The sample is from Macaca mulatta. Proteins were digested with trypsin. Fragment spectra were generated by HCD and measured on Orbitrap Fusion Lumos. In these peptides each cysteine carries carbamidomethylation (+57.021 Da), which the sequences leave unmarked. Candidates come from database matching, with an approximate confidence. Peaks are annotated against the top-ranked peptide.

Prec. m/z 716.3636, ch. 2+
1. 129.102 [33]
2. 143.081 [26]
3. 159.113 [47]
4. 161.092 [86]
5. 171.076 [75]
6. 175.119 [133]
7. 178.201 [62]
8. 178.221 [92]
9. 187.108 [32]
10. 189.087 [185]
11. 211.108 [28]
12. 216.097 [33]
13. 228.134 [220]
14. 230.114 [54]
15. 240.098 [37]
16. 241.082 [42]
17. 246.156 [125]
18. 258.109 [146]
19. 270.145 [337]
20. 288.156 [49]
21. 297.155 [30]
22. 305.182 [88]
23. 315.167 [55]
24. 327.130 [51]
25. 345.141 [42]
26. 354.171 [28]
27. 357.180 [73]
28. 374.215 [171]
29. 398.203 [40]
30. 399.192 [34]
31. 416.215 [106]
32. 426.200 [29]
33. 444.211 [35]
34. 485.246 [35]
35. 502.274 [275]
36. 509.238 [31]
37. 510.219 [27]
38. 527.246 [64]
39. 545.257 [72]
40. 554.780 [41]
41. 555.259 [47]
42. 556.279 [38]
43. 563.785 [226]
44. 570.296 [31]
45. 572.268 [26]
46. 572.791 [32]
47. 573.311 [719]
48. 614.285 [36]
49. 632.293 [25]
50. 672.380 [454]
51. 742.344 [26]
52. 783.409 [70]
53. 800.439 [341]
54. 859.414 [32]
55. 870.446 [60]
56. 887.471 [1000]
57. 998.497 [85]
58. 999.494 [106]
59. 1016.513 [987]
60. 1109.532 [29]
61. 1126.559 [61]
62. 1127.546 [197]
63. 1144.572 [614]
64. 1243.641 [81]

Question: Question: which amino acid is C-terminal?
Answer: That is arginine (R).

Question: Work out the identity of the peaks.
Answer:
y1 +R 175.119
y2 +A 246.156
y3 +Q 374.215
y4 +Q 502.274
y5 +A 573.311
y6 +V 672.380
y7 +Q 800.439
y8 +S 887.471
y9 +E 1016.513
y10 +Q 1144.572
y10^2 572.791
y11 +V 1243.641
b2 +TS 189.087
b3 +V 288.156
b4 +Q 416.215
b5 +E 545.257
b6 +S 632.293
b8 +QV 859.414
y4-17 485.246
y5-17 556.279
y7-17 783.409
y8-17 870.446
y9-18 998.497
y9-17 999.494
y10-18 1126.559
y10-17 1127.546
y10-18^2 563.785
b2-18 171.076
b3-18 270.145
b4-18 398.203
b4-17 399.192
b5-18 527.246
b6-18 614.285
b7-18 742.344
a2 161.092
internal-SV-28 159.113
internal-SV 187.108
internal-SQ 216.097
internal-VQ 228.134
internal-QE-28 230.114
internal-QE-18 240.098
internal-QE 258.109
internal-SVQ-18 297.155
internal-SVQ 315.167
internal-QES-18 327.130
internal-QES 345.141
internal-VQE 357.180
internal-SVQE 444.211

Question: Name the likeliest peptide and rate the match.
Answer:
#1 TSVQESQVAQQAR	almost certain

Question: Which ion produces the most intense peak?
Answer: Peak m/z 887.471 -> y8: the last 8 residues (SQVAQQAR), charge 1+.